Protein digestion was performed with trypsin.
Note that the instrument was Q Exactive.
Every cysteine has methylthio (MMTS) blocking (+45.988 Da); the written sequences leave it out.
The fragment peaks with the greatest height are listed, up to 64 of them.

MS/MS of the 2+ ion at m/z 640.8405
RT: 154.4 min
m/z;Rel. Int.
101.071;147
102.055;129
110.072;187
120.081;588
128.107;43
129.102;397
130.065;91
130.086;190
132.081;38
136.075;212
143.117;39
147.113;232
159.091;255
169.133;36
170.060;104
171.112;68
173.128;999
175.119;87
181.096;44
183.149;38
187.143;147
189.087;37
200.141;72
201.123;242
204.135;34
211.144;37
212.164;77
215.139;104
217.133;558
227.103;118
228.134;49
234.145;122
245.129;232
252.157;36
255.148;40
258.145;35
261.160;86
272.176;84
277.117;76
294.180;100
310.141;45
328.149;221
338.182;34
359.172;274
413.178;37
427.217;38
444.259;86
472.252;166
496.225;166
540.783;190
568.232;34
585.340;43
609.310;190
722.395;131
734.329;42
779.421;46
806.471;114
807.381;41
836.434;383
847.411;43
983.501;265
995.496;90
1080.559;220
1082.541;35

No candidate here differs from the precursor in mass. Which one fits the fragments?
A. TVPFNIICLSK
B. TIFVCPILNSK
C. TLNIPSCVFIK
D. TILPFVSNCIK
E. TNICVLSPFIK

Choose A, TVPFNIICLSK. Looking at matched b and y ions, we get 10 for A, 3 for B, 2 for C, 2 for D and 1 for E.

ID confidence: secure
What each peak is: 120.081 = Imm-F, 129.102 = y1-18, 130.086 = y1-17, 147.113 = y1, 173.128 = a2, 200.141 = internal-NI-28, 201.123 = b2, 217.133 = internal-PF-28, 228.134 = internal-NI, 234.145 = y2, 245.129 = internal-PF, 359.172 = internal-PFN, 472.252 = internal-PFNI, 496.225 = y4, 540.783 = y9^2, 585.340 = internal-PFNII, 609.310 = y5, 722.395 = y6, 836.434 = y7, 983.501 = y8, 1080.559 = y9